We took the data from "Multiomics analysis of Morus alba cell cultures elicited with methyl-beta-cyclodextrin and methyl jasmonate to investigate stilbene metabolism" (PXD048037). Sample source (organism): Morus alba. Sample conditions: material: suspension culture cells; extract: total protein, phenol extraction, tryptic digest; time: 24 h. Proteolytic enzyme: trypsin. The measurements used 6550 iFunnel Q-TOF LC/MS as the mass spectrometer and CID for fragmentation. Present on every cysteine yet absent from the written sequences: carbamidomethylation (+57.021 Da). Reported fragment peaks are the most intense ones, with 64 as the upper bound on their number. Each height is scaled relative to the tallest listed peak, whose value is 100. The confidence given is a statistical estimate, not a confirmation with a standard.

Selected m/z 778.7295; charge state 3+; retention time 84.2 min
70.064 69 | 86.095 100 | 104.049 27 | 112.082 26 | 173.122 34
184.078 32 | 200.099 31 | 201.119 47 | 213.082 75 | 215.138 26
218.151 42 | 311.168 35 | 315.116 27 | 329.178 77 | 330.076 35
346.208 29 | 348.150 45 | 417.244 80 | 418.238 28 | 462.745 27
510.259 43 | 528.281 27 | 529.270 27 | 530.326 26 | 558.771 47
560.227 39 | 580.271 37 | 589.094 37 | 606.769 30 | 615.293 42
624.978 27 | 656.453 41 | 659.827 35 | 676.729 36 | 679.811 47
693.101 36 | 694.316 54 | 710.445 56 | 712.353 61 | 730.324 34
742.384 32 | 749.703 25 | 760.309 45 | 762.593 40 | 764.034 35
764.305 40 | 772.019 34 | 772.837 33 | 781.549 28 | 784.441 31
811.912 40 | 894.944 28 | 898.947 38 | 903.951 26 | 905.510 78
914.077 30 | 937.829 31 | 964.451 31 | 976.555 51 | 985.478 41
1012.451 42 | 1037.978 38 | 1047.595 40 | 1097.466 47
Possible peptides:
1. INTAQPSPDYAEAADFILAQAK [fairly high, 90%]
Elemental formula: C104H160N26O35; Theoretical neutral mass: 2333.1539 Da; Precursor error: +5.4 ppm; Explained intensity: 33%; Cleavages seen: 10 of 21; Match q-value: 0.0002; Protein match: Peptidase M20 dimerisation domain-containing protein (L484_002939, W9R3V0); Protein positions: 46-67; Precursor neutral mass: 2333.167 Da; Residues whose order the peaks leave open: I1-T3, A4-Q5, P6-S7, P8-E12, D15-I17, A21-K22
Fragment ions: 218.15: y2; 346.21: y3; 417.24: y4; 530.33: y5; 905.51: y8; 976.56: y9; 1047.60: y10; 811.91: y15^2; 903.95: y17^2; 329.18: b3; 528.28: b5; 712.35: b7; 894.94: y17-H2O^2; 311.17: b3-H2O; 510.26: b5-H2O; 70.06: Imm-P; 86.10: Imm-L/I